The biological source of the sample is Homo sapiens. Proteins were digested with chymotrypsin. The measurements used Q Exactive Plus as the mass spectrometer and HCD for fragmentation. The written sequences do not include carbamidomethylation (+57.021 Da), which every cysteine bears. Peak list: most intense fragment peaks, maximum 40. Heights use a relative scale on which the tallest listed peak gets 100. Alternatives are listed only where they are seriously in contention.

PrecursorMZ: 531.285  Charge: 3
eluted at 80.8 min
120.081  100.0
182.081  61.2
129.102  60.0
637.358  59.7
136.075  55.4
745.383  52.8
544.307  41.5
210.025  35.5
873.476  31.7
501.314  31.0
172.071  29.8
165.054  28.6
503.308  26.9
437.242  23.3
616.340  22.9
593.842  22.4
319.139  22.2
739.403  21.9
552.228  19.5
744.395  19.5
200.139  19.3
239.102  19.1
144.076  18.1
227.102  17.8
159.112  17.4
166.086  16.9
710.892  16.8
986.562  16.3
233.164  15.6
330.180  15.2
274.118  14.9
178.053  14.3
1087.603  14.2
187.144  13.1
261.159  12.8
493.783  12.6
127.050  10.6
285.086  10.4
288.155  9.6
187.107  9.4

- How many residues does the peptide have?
  Residues: 15.

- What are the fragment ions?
  y5 = 501.31, y6 = 616.34, y7 = 745.38, y8 = 873.48, y8++ = 437.24, y9 = 986.56, y9++ = 493.78, y10 = 1087.60, y10++ = 544.31, y11++ = 593.84, y12++ = 637.36, y13++ = 710.89, y14++ = 739.40, b2 = 172.07, b3 = 319.14, a2 = 144.08, int. SV-CO = 159.11, int. SV = 187.11, int. SVT = 288.16, immonium F = 120.08

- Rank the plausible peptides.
  NGFSVTLKEDGVRGL
Confidence: 99%

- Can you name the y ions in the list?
  y5, y6, y7, y8, y9, y10, y11, y12, y13 and y14.

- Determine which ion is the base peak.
  The peak at m/z 120.081 is immonium F: the immonium ion of phenylalanine.

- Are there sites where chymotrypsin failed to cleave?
  After F3 and L7; 2 in total.

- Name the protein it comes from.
  Solute carrier family 25 member 3 (SLC25A3, Q00325), residues 105 to 119.